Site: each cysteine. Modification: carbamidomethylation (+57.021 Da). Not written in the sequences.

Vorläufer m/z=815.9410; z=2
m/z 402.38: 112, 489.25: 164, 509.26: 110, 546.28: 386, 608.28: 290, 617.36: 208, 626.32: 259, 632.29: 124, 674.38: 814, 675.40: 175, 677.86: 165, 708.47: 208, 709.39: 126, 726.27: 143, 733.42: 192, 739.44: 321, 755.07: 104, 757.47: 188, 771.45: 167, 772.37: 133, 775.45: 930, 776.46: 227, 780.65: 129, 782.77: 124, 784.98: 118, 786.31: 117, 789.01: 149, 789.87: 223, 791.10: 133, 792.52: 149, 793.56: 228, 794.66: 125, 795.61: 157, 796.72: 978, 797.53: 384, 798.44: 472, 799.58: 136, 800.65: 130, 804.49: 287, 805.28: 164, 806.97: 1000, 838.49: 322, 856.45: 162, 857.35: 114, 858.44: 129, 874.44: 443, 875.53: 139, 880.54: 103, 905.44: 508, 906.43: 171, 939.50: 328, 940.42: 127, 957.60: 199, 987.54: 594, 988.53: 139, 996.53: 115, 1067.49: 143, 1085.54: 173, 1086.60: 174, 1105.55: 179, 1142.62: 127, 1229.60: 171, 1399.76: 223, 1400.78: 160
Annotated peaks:
402.38,y4
489.25,y5 +S
546.28,y6 +G
617.36,y7 +A
674.38,y8 +G
775.45,y9 +T
874.44,y10 +V
987.54,y11 +L
1086.60,y12 +V
757.47,b8
856.45,b9 +V
957.60,b10 +T
1085.54,b12 +GA
1142.62,b13 +G
1229.60,b14 +S
1399.76,b16 +GI
626.32,b7-H2O
739.44,b8-H2O
838.49,b9-H2O
939.50,b10-H2O
996.53,b11-H2O
806.97,prec-H2O 2+
675.40,y8 isotope
776.46,y9 isotope
857.35,b9 isotope
875.53,y10 isotope
940.42,b10-H2O isotope
988.53,y11 isotope
1400.78,b16 isotope
Leading candidate: SVAGETVLVTGAGSGIGR 99%
Molecular formula: C68H119N21O25
Calculated monoisotopic mass: 1629.8686 Da
Explained intensity: 54%
Bond coverage: 10 of 17
Residues the ladder does not order: S1-T6, G15-I16, G17-R18

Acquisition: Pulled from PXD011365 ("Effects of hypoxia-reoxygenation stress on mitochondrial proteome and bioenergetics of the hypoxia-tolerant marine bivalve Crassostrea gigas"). The origin of the sample is Magallana gigas. Sample conditions: material: gill mitochondria; extract: phosphoprotein-enriched mitochondrial proteins. Enzymatic digestion was performed using trypsin. Fragment m/z values are accurate only to about 0.5.